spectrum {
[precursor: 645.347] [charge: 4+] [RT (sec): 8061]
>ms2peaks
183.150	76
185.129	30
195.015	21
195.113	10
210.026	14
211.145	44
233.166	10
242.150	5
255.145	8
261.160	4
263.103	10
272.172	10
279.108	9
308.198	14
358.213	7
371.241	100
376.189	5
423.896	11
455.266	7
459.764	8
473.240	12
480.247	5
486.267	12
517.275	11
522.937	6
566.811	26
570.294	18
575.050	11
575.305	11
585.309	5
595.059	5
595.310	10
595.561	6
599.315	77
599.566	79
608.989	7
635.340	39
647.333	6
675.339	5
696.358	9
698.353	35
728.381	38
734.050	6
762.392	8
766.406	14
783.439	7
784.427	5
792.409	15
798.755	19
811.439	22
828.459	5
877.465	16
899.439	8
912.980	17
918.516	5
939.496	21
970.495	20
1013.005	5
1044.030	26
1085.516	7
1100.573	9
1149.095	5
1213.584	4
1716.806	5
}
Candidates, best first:
- IAPPLFDAGLQWHVDRYLDVPR [confident, 99%]
Molecular formula: C121H180N32O31 | Theoretical neutral mass: 2577.3492 Da | Matched intensity: 81% | Cleavages seen: 16 of 21 | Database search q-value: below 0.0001 | Species: Leishmania tarentolae | Residues whose order the peaks leave open: I1-A2, G9-L10, R16-L18, P21-R22
Fragment matches: 183.15 -> PL-CO internal | 185.13 -> b2 | 195.11 -> PP internal | 211.15 -> PL internal | 233.17 -> LF-CO internal | 242.15 -> LQ internal | 255.15 -> y2-NH3 | 261.16 -> LF internal | 263.10 -> FD internal | 272.17 -> y2 | 308.20 -> PPL internal | 358.21 -> PLF internal | 371.24 -> y3 | 376.19 -> LFD internal | 423.90 -> y10+++ | 455.27 -> PPLF internal | 459.76 -> y7++ | 473.24 -> PLFD internal | 486.27 -> y4 | 517.28 -> y8++ | 566.81 -> y9++ | 570.29 -> PPLFD internal | 575.05 -> y19++++ | 575.31 -> y19++++ 13C | 585.31 -> y14+++ | 599.32 -> y20++++ | 599.57 -> y20++++ 13C | 608.99 -> y15+++ | 635.34 -> y10++ | 647.33 -> y16+++ | 696.36 -> y17+++ | 728.38 -> y11++ | 734.05 -> y18+++ | 766.41 -> y19+++ | 792.41 -> y12++ | 798.76 -> y20+++ | 877.47 -> y14++ | 912.98 -> y15++ | 918.52 -> y7 | 970.50 -> y16++ | 1044.03 -> y17++ | 1100.57 -> y18++ | 1149.10 -> y19++

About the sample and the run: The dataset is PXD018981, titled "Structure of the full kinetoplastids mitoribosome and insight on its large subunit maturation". Organisms in this study: Leishmania tarentolae and Trypanosoma cruzi cruzi. Digestion was done with trypsin. For these measurements the instrument was Q Exactive and fragmentation was done by HCD.